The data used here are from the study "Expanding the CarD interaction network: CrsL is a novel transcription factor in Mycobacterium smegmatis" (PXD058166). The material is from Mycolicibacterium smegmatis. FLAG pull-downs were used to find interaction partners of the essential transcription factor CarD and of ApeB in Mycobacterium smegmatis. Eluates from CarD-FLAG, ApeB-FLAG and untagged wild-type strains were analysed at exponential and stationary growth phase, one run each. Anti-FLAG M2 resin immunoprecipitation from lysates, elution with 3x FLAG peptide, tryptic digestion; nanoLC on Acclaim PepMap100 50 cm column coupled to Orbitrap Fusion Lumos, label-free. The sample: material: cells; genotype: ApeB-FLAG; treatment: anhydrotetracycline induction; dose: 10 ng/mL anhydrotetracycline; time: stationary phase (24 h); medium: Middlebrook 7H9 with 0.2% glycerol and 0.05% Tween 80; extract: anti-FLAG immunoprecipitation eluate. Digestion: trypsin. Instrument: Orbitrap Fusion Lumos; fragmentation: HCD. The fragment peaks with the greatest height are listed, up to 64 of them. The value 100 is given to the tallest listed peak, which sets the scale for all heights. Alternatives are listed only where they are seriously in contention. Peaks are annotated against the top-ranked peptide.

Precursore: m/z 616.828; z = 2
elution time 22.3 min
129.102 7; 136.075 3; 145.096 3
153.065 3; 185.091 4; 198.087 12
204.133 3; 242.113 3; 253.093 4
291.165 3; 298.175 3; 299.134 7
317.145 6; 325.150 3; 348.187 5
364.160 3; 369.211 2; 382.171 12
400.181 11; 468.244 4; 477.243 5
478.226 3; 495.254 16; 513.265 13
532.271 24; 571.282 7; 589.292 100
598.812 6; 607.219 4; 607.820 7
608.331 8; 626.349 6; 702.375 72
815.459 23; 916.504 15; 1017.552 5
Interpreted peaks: 589.292: y(7), 702.375: y(8), 532.271: y(6), 815.459: y(9), 916.504: y(10), 513.265: b(6)-H2O, 198.087: b(3)-H2O, 400.181: b(5)-H2O, 299.134: b(4)-H2O, 571.282: y(7)-H2O, 129.102: y(1)-H2O, 607.820: precursor-H2O^2+, 626.349: b(7)-H2O, 317.145: b(4), 1017.552: y(11), 348.187: y(4), 185.091: internal PS, 242.113: internal GPS, 291.165: y(3), 204.133: y(2)
Leading candidate: GSATTILGPSGSGK
Estimated confidence: 0.99
Mods: none
Molecular formula: C51H89N15O20
Bonds covered: 9 of 13
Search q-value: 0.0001
Species: Mycolicibacterium smegmatis
Measured neutral mass: 1231.641 Da
Residues whose order the peaks leave open: G1-A3, P9-S10, G13-K14